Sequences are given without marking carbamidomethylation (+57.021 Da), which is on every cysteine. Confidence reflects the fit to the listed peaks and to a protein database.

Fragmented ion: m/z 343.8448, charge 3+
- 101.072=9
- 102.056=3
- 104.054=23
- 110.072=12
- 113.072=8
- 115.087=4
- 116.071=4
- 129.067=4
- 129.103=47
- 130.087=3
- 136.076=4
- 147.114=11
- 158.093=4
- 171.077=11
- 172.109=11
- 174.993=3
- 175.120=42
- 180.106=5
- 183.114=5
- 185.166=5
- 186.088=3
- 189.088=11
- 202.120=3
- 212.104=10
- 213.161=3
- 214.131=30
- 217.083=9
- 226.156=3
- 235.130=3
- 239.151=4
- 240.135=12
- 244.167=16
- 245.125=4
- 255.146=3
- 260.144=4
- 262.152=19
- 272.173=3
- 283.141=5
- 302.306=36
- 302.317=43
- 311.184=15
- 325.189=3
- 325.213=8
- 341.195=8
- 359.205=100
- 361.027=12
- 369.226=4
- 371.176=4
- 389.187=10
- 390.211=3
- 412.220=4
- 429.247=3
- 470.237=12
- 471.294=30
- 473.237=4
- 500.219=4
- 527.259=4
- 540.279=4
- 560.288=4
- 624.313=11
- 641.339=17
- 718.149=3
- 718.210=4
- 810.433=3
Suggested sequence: MKEPGQPSR
Probability correct: 0.98
Modified residues: none | Chemical formula: C42H72N14O14S | Calculated monoisotopic mass: 1028.5073 Da | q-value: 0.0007 | Taxon: Bos taurus | Order not fixed by the main ion series: M1-K2, P4-Q6
Fragment assignments:
ion	m/z
y(3)	359.21
y(1)	175.12
imm(M)	104.05
y(2)	262.15
y(6)	641.34
y(4)-NH3	470.24
y(6)-NH3	624.31
b(3)	389.19
imm(Q)	101.07
y(3)-H2O	341.20
y(3)(2+)	180.11
int PGQ	283.14
y(5)-NH3	527.26
b(2)	260.14
y(1)-NH3	158.09
y(2)-NH3	245.13
b(3)-H2O	371.18
int KEPG	412.22
imm(E)	102.06
y(4)-H2O(2+)	235.13

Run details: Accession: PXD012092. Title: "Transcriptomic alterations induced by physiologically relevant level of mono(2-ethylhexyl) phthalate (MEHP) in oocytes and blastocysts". Taxon: Bos taurus. Sample conditions: material: in vitro matured oocytes (pool of 200). Digestion of the proteins employed trypsin. Run on Q Exactive.